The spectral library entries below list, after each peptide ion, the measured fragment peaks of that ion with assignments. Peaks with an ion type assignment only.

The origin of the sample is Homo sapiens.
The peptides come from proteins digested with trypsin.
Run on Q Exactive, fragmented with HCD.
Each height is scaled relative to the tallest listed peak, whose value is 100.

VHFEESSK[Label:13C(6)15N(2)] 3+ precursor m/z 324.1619
<pre>
102.055	65 (imm E)
110.072	72 (imm H)
120.081	76 (imm F)
137.116	65 (y1-H2O)
147.076	4 (int(SS-CO))
155.127	50 (y1)
175.071	4 (int(SS))
209.140	15 (a2)
224.151	15 (y2-H2O)
237.134	100 (b2)
242.159	36 (y2)
285.134	23 (y5-H2O(2+))
329.190	30 (y3)
366.190	4 (b3-H2O)
384.203	60 (b3)
396.166	4 (int(HFE-H2O))
414.177	5 (int(HFE))
440.221	21 (y4-H2O)
458.234	4 (y4)
513.244	5 (b4)
</pre>
Est. probability: 99%

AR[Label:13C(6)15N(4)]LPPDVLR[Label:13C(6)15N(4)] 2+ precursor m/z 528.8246
<pre>
185.127	82 (y1)
195.112	4 (int(PP))
221.126	46 (b2-NH3)
238.153	44 (b2)
298.210	5 (y2)
310.138	10 (int(PPD))
323.241	12 (a3)
351.237	15 (b3)
353.709	32 (y6(2+))
397.278	84 (y3)
512.307	5 (y4)
519.813	5 (precursor-H2O(2+))
609.358	20 (y5)
660.368	100 (b6)
688.399	5 (y6-H2O)
706.409	59 (y6)
759.436	26 (b7)
819.494	31 (y7)
844.529	16 (a8)
872.520	12 (b8)
</pre>
Est. probability: 99%

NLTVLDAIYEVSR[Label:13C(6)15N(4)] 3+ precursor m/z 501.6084
<pre>
102.055	5 (imm E)
136.076	86 (imm Y)
173.128	28 (int(TV-CO))
183.113	14 (int(TV-H2O))
185.127	25 (y1)
187.071	2 (int(DA))
200.139	36 (a2)
201.123	25 (int(TV))
228.134	21 (b2)
229.117	9 (int(LD))
265.118	16 (int(YE-CO))
272.159	17 (y2)
293.112	22 (int(YE))
300.155	9 (int(LDA))
311.171	22 (b3-H2O)
328.187	2 (int(VLD))
329.181	8 (b3)
332.169	4 (y5(2+))
371.227	47 (y3)
410.239	14 (b4-H2O)
428.251	4 (b4)
429.236	4 (int(TVLD))
482.257	14 (y4-H2O)
645.314	5 (y5-H2O)
656.357	6 (b6)
663.331	100 (y5)
709.380	6 (b7-H2O)
727.389	4 (b7)
776.421	8 (y6)
847.453	8 (y7)
962.476	10 (y8)
1075.563	10 (y9)
</pre>
Est. probability: 99%

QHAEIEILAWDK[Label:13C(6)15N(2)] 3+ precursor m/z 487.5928
<pre>
101.071	7 (a1)
102.055	52 (imm E)
110.071	20 (imm H)
137.116	35 (y1-H2O)
155.127	53 (y1)
157.133	14 (int(LA-CO))
159.092	61 (imm W)
185.128	14 (int(LA))
199.180	17 (int(IL-CO))
209.103	10 (int(HA))
215.139	9 (int(EI-CO))
227.175	14 (int(IL))
230.128	16 (int(AW-CO))
243.133	8 (int(EI))
248.114	34 (b2-H2O)
249.097	59 (b2-NH3)
252.145	11 (y2-H2O)
258.123	18 (int(AW))
266.125	29 (b2)
270.154	100 (y2)
298.212	9 (int(ILA))
302.113	19 (int(WD))
319.151	11 (b3-H2O)
320.134	39 (b3-NH3)
337.161	22 (b3)
338.142	6 (int(HAE))
373.150	16 (int(AWD))
439.206	6 (y3-NH3)
448.193	39 (b4-H2O)
449.178	66 (b4-NH3)
456.232	70 (y3)
466.204	39 (b4)
527.270	95 (y4)
561.278	18 (b5-H2O)
562.262	21 (b5-NH3)
579.288	27 (b5)
640.353	60 (y5)
690.319	31 (b6-H2O)
691.309	26 (b6-NH3)
708.327	39 (b6)
753.436	18 (y6)
821.411	12 (b7)
</pre>
Est. probability: 99%

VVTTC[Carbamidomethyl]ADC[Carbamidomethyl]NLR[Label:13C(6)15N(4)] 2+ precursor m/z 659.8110
<pre>
133.043	16 (imm C(cam))
171.149	100 (a2)
175.105	14 (int(TT-CO))
185.091	15 (int(TT-H2O))
185.127	19 (y1)
199.143	56 (b2)
201.123	8 (int(VT))
203.102	10 (int(TT))
262.085	6 (int(TC[Carbamidomethyl]))
300.191	8 (b3)
383.228	8 (b4-H2O)
459.690	13 (y7(2+))
572.283	29 (y4)
687.307	26 (y5)
758.346	42 (y6)
918.372	48 (y7)
1019.422	32 (y8)
1120.470	58 (y9)
</pre>
Est. probability: 99%

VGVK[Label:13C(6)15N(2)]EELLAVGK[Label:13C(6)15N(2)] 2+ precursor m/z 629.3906
<pre>
102.055	4 (imm E)
129.102	10 (a2)
137.116	100 (y1-H2O)
143.117	3 (int(AV-CO))
155.127	22 (y1)
157.097	15 (b2)
171.112	4 (int(AV))
185.128	5 (int(LA))
194.138	14 (y2-H2O)
212.148	70 (y2)
236.184	5 (int(VK[Label:13C(6)15N(2)]))
311.216	25 (y3)
372.177	5 (int(EEL))
382.254	15 (y4)
495.335	5 (y5)
501.810	15 (y9(2+))
503.305	4 (b5-H2O)
521.312	4 (b5)
579.856	7 (y11(2+))
608.419	6 (y6)
650.361	5 (b6)
737.465	9 (y7)
763.438	15 (b7)
848.493	6 (y8-H2O)
866.504	20 (y8)
876.525	9 (b8)
947.563	16 (b9)
1002.607	11 (y9)
1046.624	4 (b10)
</pre>
Est. probability: 99%